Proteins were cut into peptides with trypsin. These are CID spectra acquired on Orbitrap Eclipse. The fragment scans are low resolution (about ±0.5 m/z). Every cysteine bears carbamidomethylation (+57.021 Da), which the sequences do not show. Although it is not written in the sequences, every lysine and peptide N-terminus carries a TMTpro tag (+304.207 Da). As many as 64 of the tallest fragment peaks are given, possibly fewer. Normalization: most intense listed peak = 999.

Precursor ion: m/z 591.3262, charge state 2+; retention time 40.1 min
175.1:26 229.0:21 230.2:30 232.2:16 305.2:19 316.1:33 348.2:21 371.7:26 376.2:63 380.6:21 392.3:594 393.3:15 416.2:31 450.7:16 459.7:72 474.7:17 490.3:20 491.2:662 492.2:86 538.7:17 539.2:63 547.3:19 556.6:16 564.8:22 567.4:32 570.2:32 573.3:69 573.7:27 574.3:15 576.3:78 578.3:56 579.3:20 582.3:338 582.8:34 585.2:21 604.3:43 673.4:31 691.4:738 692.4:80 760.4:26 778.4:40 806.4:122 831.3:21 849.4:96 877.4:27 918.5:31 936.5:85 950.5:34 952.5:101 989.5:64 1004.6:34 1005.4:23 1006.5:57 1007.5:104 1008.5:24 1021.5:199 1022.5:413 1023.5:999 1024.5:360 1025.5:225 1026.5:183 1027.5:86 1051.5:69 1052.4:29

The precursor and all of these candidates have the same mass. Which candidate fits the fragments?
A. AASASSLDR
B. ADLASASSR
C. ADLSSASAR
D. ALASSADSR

Chosen: C (ADLSSASAR). How many b and y ions match? 6 for A, 8 for B, 11 for C and 4 for D.

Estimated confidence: 0.99
Fragment assignments:
y1	175.1
y6	578.3
y7	691.4
y8	806.4
b1	376.2
b3	604.3
b5	778.4
b6	849.4
b7	936.5
b8	1007.5
y2-17	229.0
y3-17	316.1
b5-18	760.4
b6-18	831.3
b7-18	918.5
b8-18	989.5
a1	348.2
a3	576.3
y5 or b2	491.2
precursor-18^2	582.3
y6 iso1	579.3
y7 iso1	692.4
b8 iso1	1008.5